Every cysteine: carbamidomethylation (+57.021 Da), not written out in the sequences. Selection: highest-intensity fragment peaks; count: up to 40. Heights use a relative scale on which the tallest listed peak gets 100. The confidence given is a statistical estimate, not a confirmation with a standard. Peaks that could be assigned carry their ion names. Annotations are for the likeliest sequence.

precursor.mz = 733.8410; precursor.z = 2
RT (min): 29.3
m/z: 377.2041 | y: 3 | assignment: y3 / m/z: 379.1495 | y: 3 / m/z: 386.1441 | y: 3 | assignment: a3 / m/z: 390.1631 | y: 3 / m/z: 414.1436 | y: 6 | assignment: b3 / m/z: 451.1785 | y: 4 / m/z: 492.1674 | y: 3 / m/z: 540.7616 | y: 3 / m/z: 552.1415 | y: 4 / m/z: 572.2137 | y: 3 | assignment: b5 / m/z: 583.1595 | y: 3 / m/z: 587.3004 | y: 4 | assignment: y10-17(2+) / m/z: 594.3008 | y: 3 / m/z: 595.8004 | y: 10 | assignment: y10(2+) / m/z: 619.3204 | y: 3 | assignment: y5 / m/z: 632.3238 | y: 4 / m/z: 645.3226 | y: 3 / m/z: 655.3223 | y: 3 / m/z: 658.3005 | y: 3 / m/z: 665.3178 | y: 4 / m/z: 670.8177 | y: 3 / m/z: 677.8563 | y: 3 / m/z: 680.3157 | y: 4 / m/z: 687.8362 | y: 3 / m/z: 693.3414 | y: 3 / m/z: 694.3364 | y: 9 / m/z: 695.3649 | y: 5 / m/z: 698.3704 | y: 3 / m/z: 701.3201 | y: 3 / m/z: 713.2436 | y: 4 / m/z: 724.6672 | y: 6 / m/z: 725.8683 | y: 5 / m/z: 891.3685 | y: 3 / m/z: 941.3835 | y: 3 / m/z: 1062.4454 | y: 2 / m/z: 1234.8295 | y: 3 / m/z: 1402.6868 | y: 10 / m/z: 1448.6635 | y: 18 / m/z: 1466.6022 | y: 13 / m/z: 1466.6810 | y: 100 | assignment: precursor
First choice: M[Oxidation]EHTGLYELETK (high, 90%)
Calculated monoisotopic mass: 1465.6759 Da
Error: -5.8 ppm
Explained intensity: 48%
Measured neutral mass: 1465.667 Da
Residues whose order the peaks leave open: M1-E2, T4-G5, L6-Y7, E8-L9, E10-K12

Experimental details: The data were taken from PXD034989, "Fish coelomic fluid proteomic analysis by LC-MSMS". Digestion of the proteins employed trypsin. Data acquired on timsTOF Pro.